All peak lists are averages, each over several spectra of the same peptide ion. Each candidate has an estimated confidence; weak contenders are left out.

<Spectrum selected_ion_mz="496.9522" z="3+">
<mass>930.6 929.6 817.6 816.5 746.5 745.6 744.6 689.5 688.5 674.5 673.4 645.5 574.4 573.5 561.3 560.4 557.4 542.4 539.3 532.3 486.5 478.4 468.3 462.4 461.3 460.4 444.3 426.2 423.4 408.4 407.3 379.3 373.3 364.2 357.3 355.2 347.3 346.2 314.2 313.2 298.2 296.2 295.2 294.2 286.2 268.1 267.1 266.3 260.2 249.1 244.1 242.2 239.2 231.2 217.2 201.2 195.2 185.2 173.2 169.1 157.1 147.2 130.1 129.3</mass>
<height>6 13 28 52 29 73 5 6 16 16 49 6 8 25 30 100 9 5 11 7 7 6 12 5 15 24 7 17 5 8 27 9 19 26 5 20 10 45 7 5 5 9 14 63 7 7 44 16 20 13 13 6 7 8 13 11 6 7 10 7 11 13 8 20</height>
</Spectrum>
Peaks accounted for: 147.2 y(1); 260.2 y(2); 460.4 y(4); 573.5 y(5); 688.5 y(6); 745.6 y(7); 816.5 y(8); 929.6 y(9); 267.1 b(2); 364.2 b(3); 560.4 b(5); 673.4 b(6); 242.2 y(2)-H2O; 249.1 b(2)-H2O; 346.2 b(3)-H2O; 542.4 b(5)-H2O; 239.2 a(2); 532.3 a(5); 645.5 a(6); 373.3 y(3) or y(7)++; 561.3 b(5) 13C; 574.4 y(5) 13C; 674.5 b(6) 13C; 689.5 y(6) 13C; 746.5 y(7) 13C; 817.6 y(8) 13C; 930.6 y(9) 13C
Best hit: HEPPVLAGDISILK - very high, 99%
Modifications: none; Molecular formula: C68H113N17O20; Calculated monoisotopic mass: 1487.8348 Da; Share of listed intensity explained: 62%; Residues the ladder does not order: H1-E2, P4-V5, S11-I12

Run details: This one is from Zea mays. Precursors were fragmented using HCD. The fragment scans are low resolution (about ±0.5 m/z).